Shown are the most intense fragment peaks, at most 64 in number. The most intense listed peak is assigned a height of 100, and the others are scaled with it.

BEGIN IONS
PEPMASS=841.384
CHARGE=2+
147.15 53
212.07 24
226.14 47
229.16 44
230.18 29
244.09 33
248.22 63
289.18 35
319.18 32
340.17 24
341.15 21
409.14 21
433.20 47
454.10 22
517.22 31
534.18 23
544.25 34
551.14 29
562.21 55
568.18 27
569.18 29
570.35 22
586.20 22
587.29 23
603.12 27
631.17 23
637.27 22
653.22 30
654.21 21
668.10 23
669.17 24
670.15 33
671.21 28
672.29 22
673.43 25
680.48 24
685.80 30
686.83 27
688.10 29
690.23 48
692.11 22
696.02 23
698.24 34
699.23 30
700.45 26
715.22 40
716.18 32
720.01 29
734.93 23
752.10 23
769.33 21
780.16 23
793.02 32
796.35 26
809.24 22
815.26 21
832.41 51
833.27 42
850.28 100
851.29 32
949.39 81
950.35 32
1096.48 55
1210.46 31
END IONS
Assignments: 850.28 (y7); 949.39 (y8); 248.22 (y2); 562.21 (y5); 1096.48 (y9); 147.15 (y1); 832.41 (precursor-H2O 2+); 690.23 (y6); 433.20 (y4); 226.14 (b2-H2O); 715.22 (b6-H2O); 244.09 (b2); 851.29 (y7 isotope); 319.18 (y3); 950.35 (y8 isotope); 1210.46 (y10); 569.18 (b5-NH3); 720.01 (y12 2+); 568.18 (b5-H2O); 340.17 (b3-H2O); 586.20 (b5); 454.10 (b4-H2O); 815.26 (b7-NH3)
Rank 1: ENNNNFVC(cam)KENATK, probability 0.99
Modified residues: carbamidomethylation on C8
Chemical formula: C68H108N22O26S
Calculated monoisotopic mass: 1680.7526 Da
Measured neutral mass: 1680.753 Da
Residues whose order the peaks leave open: E1-N2

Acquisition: Taxonomy: Plasmodium berghei anka. The sample: strain: ANKA; extract: anti-HA co-immunoprecipitation. MS2 resolution: low (0.5 m/z tolerance).